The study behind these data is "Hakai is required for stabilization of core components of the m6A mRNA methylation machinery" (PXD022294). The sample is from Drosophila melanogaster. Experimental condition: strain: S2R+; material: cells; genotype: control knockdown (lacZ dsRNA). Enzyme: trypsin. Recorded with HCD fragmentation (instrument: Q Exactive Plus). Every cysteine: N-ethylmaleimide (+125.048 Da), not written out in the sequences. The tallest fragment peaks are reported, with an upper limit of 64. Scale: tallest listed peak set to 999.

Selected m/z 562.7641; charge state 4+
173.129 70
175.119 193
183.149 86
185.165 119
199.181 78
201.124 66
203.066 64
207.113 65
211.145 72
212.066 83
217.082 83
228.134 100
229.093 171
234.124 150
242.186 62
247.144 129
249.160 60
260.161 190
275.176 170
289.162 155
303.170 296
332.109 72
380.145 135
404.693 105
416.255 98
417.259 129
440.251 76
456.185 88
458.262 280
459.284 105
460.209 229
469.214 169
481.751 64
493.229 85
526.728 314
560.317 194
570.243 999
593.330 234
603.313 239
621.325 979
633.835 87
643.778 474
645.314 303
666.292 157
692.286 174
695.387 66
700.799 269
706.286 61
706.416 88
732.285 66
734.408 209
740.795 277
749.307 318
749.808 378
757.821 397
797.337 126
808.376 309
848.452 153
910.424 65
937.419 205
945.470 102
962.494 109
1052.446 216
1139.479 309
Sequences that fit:
#1 KLSEYINNFSDEYCKNR, almost certain, 99%
Modifications: only the fixed ones
Molecular formula: C98H146N26O33S
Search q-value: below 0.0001
Order not fixed by the main ion series: K1-L2, S3-E4
Peak annotations:
173.129 70 int. LS-CO
175.119 193 y1
183.149 86 unassigned
185.165 119 unassigned
199.181 78 unassigned
201.124 66 int. LS
203.066 64 int. SD
207.113 65 unassigned
211.145 72 unassigned
212.066 83 unassigned
217.082 83 int. SE
228.134 100 int. IN
229.093 171 int. NN
234.124 150 unassigned
242.186 62 b2
247.144 129 unassigned
249.160 60 unassigned
260.161 190 unassigned
275.176 170 unassigned
289.162 155 y2
303.170 296 unassigned
332.109 72 int. SDE
380.145 135 int. SEY
404.693 105 y5++
416.255 98 unassigned
417.259 129 y3
440.251 76 b4-H2O
456.185 88 unassigned
458.262 280 b4
459.284 105 unassigned
460.209 229 y6-H2O++
469.214 169 y6++
481.751 64 b8++
493.229 85 int. LSEY
526.728 314 y7++
560.317 194 unassigned
570.243 999 y8++
593.330 234 a5
603.313 239 b5-H2O
621.325 979 b5
633.835 87 unassigned
643.778 474 y9++
645.314 303 y4
666.292 157 unassigned
692.286 174 y10-NH3++
695.387 66 unassigned
700.799 269 y10++
706.286 61 unassigned
706.416 88 a6
732.285 66 unassigned
734.408 209 b6
740.795 277 unassigned
749.307 318 y11-NH3++
749.808 378 y11-NH3++ 13C
757.821 397 y11++
797.337 126 unassigned
808.376 309 y5
848.452 153 b7
910.424 65 unassigned
937.419 205 y6
945.470 102 b8-NH3
962.494 109 b8
1052.446 216 y7
1139.479 309 y8